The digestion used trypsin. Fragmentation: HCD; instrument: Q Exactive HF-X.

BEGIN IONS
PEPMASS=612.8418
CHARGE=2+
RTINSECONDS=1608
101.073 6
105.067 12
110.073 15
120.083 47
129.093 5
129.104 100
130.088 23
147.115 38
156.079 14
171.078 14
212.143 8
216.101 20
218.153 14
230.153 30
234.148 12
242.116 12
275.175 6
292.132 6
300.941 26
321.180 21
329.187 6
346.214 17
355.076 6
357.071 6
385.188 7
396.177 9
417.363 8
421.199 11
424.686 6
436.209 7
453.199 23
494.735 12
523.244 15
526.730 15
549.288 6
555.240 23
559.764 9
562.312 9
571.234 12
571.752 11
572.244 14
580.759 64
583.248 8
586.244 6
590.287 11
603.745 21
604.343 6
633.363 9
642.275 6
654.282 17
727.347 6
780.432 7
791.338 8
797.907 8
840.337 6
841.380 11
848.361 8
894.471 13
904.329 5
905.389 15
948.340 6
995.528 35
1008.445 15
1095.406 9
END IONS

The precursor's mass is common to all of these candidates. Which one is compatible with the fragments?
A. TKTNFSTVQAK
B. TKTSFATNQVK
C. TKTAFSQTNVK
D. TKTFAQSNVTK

Answer: A
b and y ions with a match: 9 for A, 5 for B, 5 for C and 5 for D.

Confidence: 0.99
Interpreted peaks: 101.073 = imm Q | 120.083 = imm F | 129.104 = y1-H2O | 130.088 = y1-NH3 | 147.115 = y1 | 212.143 = b2-H2O | 218.153 = y2 | 230.153 = b2 | 329.187 = y3-NH3 | 346.214 = y3 | 562.312 = y10++ | 633.363 = y6 | 780.432 = y7 | 894.471 = y8 | 995.528 = y9